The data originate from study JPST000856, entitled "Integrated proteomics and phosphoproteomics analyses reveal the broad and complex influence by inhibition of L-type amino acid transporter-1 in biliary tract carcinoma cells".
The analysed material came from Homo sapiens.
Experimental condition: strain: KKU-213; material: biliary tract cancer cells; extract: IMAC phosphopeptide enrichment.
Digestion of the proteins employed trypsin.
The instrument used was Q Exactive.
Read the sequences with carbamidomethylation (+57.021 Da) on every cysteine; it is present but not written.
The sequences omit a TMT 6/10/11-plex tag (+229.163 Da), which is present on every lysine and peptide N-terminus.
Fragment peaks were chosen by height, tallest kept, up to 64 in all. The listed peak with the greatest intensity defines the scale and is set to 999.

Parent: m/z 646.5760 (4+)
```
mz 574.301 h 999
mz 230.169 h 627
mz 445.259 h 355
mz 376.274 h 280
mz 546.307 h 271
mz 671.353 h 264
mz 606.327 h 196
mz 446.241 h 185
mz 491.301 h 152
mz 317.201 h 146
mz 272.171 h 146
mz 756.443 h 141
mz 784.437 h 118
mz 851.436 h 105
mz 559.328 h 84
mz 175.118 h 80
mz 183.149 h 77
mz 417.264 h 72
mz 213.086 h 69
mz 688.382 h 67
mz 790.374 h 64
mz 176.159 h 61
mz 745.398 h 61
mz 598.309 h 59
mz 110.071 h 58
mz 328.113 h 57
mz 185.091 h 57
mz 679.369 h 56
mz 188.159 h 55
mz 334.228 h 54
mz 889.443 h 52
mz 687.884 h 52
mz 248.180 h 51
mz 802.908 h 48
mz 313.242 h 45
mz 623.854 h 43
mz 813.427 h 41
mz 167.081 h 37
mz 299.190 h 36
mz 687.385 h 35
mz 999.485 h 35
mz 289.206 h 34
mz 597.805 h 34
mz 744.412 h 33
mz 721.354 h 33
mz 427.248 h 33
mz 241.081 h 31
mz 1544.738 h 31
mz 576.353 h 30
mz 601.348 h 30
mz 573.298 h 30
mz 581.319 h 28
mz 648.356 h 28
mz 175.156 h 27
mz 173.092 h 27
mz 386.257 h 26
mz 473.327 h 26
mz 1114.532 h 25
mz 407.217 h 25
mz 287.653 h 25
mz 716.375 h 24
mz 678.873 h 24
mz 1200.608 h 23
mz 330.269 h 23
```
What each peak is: 185.091 = internal PD-CO, 213.086 = internal PD, 230.169 = tag ion, 289.206 = a1, 317.201 = b1, 328.113 = internal PDD, 376.274 = y1, 417.264 = a2, 427.248 = b2-H2O, 445.259 = b2, 491.301 = y2, 546.307 = a3, 574.301 = b3, 601.348 = internal DQK, 606.327 = y3, 623.854 = y7-H3PO4(2+), 671.353 = b4, 687.884 = y8-H3PO4(2+), 688.382 = y8-H3PO4(2+) M+1, 716.375 = internal DDQK, 721.354 = y4, 745.398 = y9-H3PO4(2+), 756.443 = a5, 784.437 = b5, 790.374 = y5-H3PO4, 802.908 = y10-H3PO4(2+), 813.427 = internal PDDQK, 851.436 = y11-H3PO4(2+), 889.443 = y6-H3PO4
Rank 1: SQEPIPDDQKVS(ph)DDDK - 0.99
Formula: C98[13C]12H179N23[15N]3O42P | Precursor mass error: +1.1 ppm | Intensity explained: 73% | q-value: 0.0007 | From protein: Protein LYRIC (MTDH, Q86UE4) | Protein positions: 415-430 | Order not shown by the fragments: P6-S12